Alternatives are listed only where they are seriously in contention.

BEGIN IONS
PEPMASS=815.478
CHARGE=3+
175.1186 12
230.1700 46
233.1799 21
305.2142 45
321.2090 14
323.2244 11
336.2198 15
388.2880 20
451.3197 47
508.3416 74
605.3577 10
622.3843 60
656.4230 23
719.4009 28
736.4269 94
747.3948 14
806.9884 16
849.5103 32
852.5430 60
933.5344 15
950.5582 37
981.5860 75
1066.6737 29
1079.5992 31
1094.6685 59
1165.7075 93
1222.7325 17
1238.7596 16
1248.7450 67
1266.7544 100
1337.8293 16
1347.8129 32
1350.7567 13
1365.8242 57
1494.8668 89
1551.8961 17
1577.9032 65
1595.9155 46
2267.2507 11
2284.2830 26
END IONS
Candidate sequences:
#1 [+304.2071]-K[+304.2071]DEIATVETINNGK[+304.2071] - 0.99
Modifications: a TMTpro tag on the N-terminus, a TMTpro tag on K1 and a TMTpro tag on K14; Chemical formula: C88[13C]21H185N21[15N]6O34; Share of listed intensity explained: 83%; Backbone bonds with an ion: 12 of 13; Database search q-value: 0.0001; Source protein: 4-trimethylaminobutyraldehyde dehydrogenase (Aldh9a1, Q9JLJ2); Protein's organism: Mus musculus; Stretches of unproven order: K1-D2
Fragment ions:
  305.21 intact tag
  451.32 y1
  508.34 y2
  605.36 y3-NH3
  622.38 y3
  719.40 y4-NH3
  736.43 y4
  849.51 y5
  852.54 b2
  933.53 y6-NH3
  950.56 y6
  981.59 b3
  1066.67 a4
  1079.60 y7
  1094.67 b4
  1165.71 b5
  1238.76 a6
  1248.75 b6-H2O
  1266.75 b6
  1337.83 a7
  1347.81 b7-H2O
  1350.76 y10
  1365.82 b7
  1494.87 b8
  1577.90 b9-H2O
  1595.92 b9

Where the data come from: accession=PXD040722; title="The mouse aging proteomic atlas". Species sampled: Mus musculus. Experimental condition: strain: C57BL/6J; genotype: wild type; mixed in run: ages 6, 15, 24 and 30 months. Protease: trypsin. Tandem mass spectra were obtained on Orbitrap Fusion Lumos.